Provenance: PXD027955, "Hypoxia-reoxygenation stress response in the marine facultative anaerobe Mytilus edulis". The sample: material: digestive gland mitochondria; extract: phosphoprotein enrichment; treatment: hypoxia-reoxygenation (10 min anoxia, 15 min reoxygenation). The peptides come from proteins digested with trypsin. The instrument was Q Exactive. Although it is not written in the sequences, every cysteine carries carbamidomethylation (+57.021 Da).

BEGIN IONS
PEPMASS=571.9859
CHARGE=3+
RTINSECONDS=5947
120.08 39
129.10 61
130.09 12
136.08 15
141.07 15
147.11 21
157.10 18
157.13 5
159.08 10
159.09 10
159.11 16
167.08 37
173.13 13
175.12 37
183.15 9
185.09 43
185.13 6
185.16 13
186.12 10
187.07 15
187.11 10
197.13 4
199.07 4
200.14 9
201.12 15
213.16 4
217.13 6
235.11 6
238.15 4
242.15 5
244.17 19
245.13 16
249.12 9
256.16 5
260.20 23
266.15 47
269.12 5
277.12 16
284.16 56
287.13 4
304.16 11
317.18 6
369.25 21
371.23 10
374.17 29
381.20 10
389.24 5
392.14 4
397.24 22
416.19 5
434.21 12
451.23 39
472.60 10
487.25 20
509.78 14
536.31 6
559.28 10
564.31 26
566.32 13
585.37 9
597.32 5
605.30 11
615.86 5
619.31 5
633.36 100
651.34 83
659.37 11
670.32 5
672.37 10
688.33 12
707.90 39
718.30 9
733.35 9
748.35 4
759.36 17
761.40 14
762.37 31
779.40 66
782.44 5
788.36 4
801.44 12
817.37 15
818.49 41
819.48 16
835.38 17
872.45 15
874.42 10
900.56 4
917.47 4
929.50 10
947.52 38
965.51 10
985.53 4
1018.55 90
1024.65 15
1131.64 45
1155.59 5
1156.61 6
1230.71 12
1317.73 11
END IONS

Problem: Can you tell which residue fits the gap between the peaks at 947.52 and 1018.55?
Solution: Gap of 71.03 observed, consistent with residue mass 71.04 for alanine (A).

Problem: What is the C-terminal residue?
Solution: Residue: lysine (K).

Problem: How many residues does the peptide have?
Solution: Number of residues: 16.

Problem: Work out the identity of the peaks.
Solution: 147.11 = y1, 260.20 = y2, 389.24 = y3, 536.31 = y4, 633.36 = y5, 317.18 = y5(2+), 947.52 = y8, 1018.55 = y9, 509.78 = y9(2+), 1131.64 = y10, 566.32 = y10(2+), 1230.71 = y11, 615.86 = y11(2+), 1317.73 = y12, 659.37 = y12(2+), 707.90 = y13(2+), 187.07 = b2, 129.10 = y1-H2O, 130.09 = y1-NH3, 371.23 = y3-H2O, 929.50 = y8-H2O, 159.08 = a2, 266.15 = internal PSV-H2O, 284.16 = internal PSV, 374.17 = internal PFE, 397.24 = internal IPSV, 487.25 = internal PFEI, 597.32 = internal PSVIAE, 120.08 = immonium F

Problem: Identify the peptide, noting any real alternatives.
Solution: ADIPSVIAEGKPFEIK (99%)

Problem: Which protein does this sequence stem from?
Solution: Galectin domain-containing protein (MEDL_66897, A0A8S3VNS3), residues 389 to 404 (other genes whose proteins hold it: 1).

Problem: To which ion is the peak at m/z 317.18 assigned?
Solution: The m/z 317.18 peak is y5(2+), meaning the last 5 residues (PFEIK), charge 2+.

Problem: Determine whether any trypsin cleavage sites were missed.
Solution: Count: 0.

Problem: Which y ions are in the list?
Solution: y1, y2, y3, y4, y5, y8, y9, y10, y11, y12 and y13.